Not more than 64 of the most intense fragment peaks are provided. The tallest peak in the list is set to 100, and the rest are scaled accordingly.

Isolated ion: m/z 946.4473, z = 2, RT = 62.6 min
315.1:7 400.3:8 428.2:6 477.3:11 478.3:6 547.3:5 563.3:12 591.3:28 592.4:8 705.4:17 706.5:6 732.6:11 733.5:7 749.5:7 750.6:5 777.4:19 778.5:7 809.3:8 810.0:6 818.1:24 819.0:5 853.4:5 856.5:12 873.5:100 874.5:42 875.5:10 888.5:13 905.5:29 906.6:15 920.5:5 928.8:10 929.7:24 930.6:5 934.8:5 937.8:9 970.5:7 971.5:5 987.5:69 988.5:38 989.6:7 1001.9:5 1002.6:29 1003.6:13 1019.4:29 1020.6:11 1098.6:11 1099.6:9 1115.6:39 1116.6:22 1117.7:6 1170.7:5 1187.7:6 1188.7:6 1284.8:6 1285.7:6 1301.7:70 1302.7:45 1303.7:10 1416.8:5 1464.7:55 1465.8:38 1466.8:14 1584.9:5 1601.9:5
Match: WAGIYWQNPANNWGSK
Certainty: 0.99
Mods: none; Molecular formula: C89H118N24O23; Bonds covered: 12 of 15; Precursor neutral mass: 1890.880 Da; Stretches of unproven order: G14-K16
Labelled peaks: y4 = 477.3, y6 = 705.4, y8 = 873.5, y9 = 987.5, y10 = 1115.6, y11 = 1301.7, y12 = 1464.7, y14++ = 818.1, y15++ = 853.4, b3 = 315.1, b6 = 777.4, b7 = 905.5, b8 = 1019.4, b9 = 1116.6, b10 = 1187.7, b13 = 1601.9, y8-NH3 = 856.5, y9-NH3 = 970.5, b7-NH3 = 888.5, b8-NH3 = 1002.6, b10-NH3 = 1170.7, b13-NH3 = 1584.9, a4 = 400.3, a5 = 563.3, a6 = 749.5, y5 or b5 = 591.3, b9-H2O or y10-NH3 = 1098.6, prec-H2O++ = 937.8, y6 isotope = 706.5, b6 isotope = 778.5, y8 isotope = 874.5, b7 isotope = 906.6, y9-NH3 isotope = 971.5, y9 isotope = 988.5, b8-NH3 isotope = 1003.6, b8 isotope = 1020.6, b9 isotope = 1117.7, y11 isotope = 1302.7, y12 isotope = 1465.8

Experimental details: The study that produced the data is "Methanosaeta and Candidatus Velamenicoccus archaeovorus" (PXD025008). Experimental condition: run type: fraction series; organism: Methanosaeta and Candidatus Velamenicoccus archaeovorus (enrichment culture); material: cells; medium: methanogenic medium with limonene as carbon source; fraction: gel slice 10. Protein cleavage by trypsin. Mass spectrometer: LTQ Orbitrap Velos. Fragmentation method: CID. Expect fragment mass errors of up to 0.5 m/z.